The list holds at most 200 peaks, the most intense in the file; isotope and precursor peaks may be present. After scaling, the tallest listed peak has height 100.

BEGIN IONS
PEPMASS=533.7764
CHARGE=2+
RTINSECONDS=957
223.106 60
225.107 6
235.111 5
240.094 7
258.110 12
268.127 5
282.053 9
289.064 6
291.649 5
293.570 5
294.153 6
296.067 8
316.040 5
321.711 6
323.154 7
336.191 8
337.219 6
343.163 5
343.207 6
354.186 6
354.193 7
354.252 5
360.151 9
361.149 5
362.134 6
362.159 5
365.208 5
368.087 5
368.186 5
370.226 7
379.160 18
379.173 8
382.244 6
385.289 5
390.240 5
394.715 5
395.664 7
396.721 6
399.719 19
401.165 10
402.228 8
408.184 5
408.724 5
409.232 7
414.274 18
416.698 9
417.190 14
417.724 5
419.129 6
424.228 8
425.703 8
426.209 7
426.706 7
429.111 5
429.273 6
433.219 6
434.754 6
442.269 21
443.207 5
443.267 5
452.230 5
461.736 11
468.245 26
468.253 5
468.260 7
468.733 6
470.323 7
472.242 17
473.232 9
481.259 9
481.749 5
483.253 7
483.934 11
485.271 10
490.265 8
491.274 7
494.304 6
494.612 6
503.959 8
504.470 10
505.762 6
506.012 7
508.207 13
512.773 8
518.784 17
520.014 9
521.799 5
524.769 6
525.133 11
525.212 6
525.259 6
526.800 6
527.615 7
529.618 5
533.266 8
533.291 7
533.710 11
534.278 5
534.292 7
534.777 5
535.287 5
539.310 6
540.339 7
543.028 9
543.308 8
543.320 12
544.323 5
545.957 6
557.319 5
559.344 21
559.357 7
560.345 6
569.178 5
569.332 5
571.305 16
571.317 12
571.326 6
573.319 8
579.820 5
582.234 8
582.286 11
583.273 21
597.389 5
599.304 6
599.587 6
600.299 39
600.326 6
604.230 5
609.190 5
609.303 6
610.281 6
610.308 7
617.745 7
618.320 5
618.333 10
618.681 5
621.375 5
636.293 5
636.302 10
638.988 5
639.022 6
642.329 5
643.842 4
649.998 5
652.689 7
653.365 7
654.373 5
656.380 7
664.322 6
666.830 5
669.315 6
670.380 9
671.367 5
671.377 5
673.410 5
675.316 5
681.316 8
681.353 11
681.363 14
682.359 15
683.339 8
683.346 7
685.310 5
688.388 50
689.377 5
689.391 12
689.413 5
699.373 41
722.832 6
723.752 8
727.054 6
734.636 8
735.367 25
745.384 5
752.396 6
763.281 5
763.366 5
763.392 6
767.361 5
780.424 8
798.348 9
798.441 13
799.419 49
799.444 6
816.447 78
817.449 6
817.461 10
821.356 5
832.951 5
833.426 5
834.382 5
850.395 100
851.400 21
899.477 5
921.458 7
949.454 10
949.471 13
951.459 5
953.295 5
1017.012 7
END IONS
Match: SYQEKVDVV, 0.99
Mods: none
Elemental formula: C47H75N11O17
Error: +3.8 ppm
Organism: Mus musculus
Neutral mass: 1065.538 Da
Fragment matches:
850.395 b7
816.447 y7
223.106 a2
688.388 y6
799.419 y7-NH3
735.367 b6
851.400 b7+i
559.344 y5
442.269 internal-KVDV
399.719 y7-H2O(2+)
379.160 b3
472.242 internal-EKVD
417.190 b7-NH3(2+)
508.207 b4
949.471 b8
798.441 y7-H2O
689.391 y6+i
258.110 internal-QE
636.302 b5
485.271 internal-QEKV
416.698 b7-H2O(2+)
481.259 y8-H2O(2+)
670.380 y6-H2O
490.265 y8(2+)
425.703 b7(2+)
426.209 b7(2+)+i
426.706 b7(2+)+2i
799.444 y7-H2O+i
362.134 b3-NH3
525.259 precursor-NH3(2+)
817.449 y7+i
524.769 precursor-H2O(2+)
560.345 y5+i
368.186 b6(2+)
408.724 y7(2+)
671.377 y6-H2O+i
481.749 y8-NH3(2+)
361.149 b3-H2O
671.367 y6-NH3

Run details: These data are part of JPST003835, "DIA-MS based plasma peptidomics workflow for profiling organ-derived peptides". Source organism: Mus musculus. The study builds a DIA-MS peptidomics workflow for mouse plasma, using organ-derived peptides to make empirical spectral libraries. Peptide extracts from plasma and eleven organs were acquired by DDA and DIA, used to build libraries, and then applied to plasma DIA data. The sample: material: pancreas; extract: endogenous peptide extract. Keep in mind that nobody digested this sample with a protease before measuring it. Source instrument: timsTOF HT.